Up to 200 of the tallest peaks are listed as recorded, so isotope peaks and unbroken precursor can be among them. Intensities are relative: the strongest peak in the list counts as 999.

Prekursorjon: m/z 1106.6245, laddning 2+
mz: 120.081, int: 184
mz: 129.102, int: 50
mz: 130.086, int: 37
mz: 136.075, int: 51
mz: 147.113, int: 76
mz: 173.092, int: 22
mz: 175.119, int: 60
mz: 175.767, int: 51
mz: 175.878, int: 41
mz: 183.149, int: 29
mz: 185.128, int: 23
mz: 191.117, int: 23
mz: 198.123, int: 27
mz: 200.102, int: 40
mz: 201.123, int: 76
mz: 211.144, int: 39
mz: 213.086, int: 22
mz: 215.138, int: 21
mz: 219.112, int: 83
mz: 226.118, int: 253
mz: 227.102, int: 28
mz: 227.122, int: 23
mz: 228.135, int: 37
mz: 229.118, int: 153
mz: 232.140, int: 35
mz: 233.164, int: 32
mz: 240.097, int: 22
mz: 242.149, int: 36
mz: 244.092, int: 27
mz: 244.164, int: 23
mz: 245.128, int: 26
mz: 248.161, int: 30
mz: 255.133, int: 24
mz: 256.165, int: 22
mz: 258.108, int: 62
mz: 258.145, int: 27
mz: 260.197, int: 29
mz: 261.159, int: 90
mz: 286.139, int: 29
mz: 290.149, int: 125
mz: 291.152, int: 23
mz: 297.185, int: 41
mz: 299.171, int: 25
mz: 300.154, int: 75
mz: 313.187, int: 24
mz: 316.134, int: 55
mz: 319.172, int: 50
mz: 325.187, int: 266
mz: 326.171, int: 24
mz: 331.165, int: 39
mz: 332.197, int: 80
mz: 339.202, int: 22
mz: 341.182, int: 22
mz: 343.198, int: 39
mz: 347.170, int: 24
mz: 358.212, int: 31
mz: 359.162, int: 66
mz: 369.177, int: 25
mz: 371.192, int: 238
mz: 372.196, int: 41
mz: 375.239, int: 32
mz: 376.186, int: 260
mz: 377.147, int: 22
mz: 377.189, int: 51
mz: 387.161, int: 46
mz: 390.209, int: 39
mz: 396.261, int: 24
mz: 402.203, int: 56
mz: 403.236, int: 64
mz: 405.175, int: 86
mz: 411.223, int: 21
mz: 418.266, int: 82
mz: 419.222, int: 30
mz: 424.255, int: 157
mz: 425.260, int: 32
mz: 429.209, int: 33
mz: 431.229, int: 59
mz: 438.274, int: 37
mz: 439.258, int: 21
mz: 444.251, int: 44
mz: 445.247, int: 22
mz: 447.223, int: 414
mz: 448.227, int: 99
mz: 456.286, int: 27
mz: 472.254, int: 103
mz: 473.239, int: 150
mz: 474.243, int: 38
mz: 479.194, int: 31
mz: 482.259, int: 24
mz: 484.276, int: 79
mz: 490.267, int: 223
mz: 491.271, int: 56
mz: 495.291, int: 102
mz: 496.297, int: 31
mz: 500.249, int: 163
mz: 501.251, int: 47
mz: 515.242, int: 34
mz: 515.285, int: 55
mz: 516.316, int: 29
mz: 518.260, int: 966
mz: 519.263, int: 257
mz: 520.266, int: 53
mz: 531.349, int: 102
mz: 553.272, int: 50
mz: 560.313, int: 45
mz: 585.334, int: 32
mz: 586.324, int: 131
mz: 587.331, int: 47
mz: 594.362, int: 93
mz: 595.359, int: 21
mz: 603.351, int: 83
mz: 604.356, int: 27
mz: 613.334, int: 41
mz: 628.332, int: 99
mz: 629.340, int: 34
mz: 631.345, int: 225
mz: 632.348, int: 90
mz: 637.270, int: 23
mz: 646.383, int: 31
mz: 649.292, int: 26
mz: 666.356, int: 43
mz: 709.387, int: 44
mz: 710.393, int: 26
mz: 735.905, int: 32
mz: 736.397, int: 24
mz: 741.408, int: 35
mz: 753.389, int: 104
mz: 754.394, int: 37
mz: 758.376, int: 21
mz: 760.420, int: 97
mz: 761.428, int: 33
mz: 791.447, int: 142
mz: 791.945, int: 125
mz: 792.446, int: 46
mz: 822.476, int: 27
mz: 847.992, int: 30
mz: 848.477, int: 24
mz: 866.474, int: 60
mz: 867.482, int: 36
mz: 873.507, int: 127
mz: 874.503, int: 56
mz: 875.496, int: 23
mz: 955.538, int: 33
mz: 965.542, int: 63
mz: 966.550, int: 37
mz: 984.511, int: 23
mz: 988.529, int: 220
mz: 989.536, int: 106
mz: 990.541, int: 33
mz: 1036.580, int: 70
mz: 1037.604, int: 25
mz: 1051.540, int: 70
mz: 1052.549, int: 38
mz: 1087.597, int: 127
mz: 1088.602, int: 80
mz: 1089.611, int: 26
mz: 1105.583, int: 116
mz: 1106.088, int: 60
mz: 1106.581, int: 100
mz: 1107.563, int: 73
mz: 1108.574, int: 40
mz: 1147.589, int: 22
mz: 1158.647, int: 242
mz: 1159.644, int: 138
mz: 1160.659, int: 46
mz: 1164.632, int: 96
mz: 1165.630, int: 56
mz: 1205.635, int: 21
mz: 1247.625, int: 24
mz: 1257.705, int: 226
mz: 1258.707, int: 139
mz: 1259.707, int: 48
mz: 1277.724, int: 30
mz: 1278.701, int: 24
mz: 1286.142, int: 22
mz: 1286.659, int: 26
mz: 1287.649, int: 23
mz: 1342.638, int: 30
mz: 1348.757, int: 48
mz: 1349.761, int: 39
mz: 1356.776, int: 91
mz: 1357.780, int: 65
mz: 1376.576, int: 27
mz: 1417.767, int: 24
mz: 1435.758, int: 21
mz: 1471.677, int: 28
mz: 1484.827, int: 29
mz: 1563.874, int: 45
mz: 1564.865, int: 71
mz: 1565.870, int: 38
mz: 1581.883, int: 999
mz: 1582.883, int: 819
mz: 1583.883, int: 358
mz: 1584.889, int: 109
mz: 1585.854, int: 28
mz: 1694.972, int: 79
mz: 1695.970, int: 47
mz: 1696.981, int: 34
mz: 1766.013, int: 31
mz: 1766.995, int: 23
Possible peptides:
1. DLFAALPQVVAVDINDLGTIK: 90%
Modifications: none
Chemical formula: C101H166N24O31
Calculated monoisotopic mass: 2211.2151 Da
Precursor error: +8.7 ppm
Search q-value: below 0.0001
From protein: Rho family-interacting cell polarization regulator 1 (RIPOR1, Q6ZS17)
Location: 293-313
Species: Homo sapiens
Observed mass: 2211.234 Da
Order not fixed by the main ion series: D1-L2, G18-T19
Labelled peaks: F immonium (120.081) | y1-H2O+ (129.102) | y1-NH3+ (130.086) | y1+ (147.113) | LP-CO internal (183.149) | AL internal (185.128) | FA-CO internal (191.117) | PQ-CO internal (198.123) | a2+ (201.123) | LP internal (211.144) | TI internal (215.138) | FA internal (219.112) | PQ internal (226.118) | PQ internal 13C (227.122) | QV internal (228.135) | b2+ (229.118) | LF-CO internal (233.164) | AAL internal (256.165) | y2+ (260.197) | LF internal (261.159) | AVD internal (286.139) | FAA internal (290.149) | FAA internal 13C (291.152) | PQV internal (325.187) | LFA internal (332.197) | LPQ internal (339.202) | b3+ (376.186) | b3+ 13C (377.189) | LFAA internal (403.236) | y4+ (418.266) | PQVV internal (424.255) | PQVV internal 13C (425.260) | b4-H2O+ (429.209) | LPQV internal (438.274) | b4+ (447.223) | b4+ 13C (448.227) | a5+ (490.267) | a5+ 13C (491.271) | PQVVA internal (495.291) | PQVVA internal 13C (496.297) | b5-H2O+ (500.249) | b5-H2O+ 13C (501.251) | b5+ (518.260) | b5+ 13C (519.263) | b5+ 13C2 (520.266) | y5+ (531.349) | PQVVAV internal (594.362) | a6+ (603.351) | a6+ 13C (604.356) | b6-H2O+ (613.334) | b6+ (631.345) | b6+ 13C (632.348) | y6+ (646.383) | y7+ (760.420) | y7+ 13C (761.428) | y15++ (791.447) | y15++ 13C (791.945) | y15++ 13C2 (792.446) | y16++ (847.992) | y8+ (873.507) | y8+ 13C (874.503) | y9+ (988.529) | y9+ 13C (989.536) | y9+ 13C2 (990.541) | b10-H2O+ (1036.580) | y10+ (1087.597) | y10+ 13C (1088.602) | y10+ 13C2 (1089.611) | y11+ (1158.647) | y11+ 13C (1159.644) | y12+ (1257.705) | y12+ 13C (1258.707) | y12+ 13C2 (1259.707) | y13+ (1356.776) | y13+ 13C (1357.780) | y14+ (1484.827) | y15-H2O+ (1563.874) | y15-NH3+ (1564.865) | y15-NH3+ 13C (1565.870) | y15+ (1581.883) | y15+ 13C (1582.883) | y15+ 13C2 (1583.883) | y15+ 13C3 (1584.889) | y16+ (1694.972) | y16+ 13C (1695.970) | y16+ 13C2 (1696.981) | y17+ (1766.013)

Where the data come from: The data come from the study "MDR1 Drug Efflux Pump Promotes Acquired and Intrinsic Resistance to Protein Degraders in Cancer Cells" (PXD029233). Taxonomy: Homo sapiens. Experimental condition: strain: SUM159; material: cancer cells; resistance: MZ1-resistant; extract: total proteome. Proteins were cut into peptides with trypsin. Fragmentation method: HCD.